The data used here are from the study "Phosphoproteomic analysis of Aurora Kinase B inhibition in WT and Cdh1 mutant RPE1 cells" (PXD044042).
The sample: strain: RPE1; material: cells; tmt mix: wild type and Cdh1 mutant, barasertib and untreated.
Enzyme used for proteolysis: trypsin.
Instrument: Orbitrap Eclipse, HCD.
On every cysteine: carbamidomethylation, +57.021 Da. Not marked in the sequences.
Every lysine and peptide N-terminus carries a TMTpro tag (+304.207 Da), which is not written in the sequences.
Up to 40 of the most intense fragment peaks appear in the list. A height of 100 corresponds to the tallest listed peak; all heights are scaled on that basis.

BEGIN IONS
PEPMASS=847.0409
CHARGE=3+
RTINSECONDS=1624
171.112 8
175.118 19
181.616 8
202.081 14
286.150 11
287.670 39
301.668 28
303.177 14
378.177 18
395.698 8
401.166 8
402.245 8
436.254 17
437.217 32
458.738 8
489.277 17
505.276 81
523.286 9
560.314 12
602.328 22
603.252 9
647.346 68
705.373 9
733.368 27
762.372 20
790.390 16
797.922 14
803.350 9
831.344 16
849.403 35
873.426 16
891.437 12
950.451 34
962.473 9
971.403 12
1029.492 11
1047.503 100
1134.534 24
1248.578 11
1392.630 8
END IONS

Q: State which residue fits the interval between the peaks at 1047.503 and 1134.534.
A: That is a gap of 87.031, so it matches serine (S) (residue mass 87.032).

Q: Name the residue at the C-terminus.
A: Arginine, symbol R.

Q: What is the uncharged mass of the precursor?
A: By the relation M = (m/z − 1.00728) × 3, M is 2538.101 Da.

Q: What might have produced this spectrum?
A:
1. MS[+79.9663]PMGTASGSNSPTSDSASVQR | very strong, 99%

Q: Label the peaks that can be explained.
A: y1 175.118, y2 303.177, y3 402.245, y4 489.277, y5 560.314, y6 647.346, y7 762.372, y8 849.403, y9 950.451, y10 1047.503, y11 1134.534, y12 1248.578, y14 1392.630, b1 436.254, b2 603.252, b4 831.344, y2-17 286.150, y10-18 1029.492, b2-98 505.276, b3-98 602.328, b4-98 733.368, b5-98 790.390, b6-98 891.437, b6-18 971.403, b7-98 962.473, a4 803.350, internal-SN 202.081, internal-PTSD 401.166

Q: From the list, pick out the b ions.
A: b1, b2 and b4.

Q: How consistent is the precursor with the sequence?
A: The calculated m/z is 847.0424, so the error is -1.7 ppm.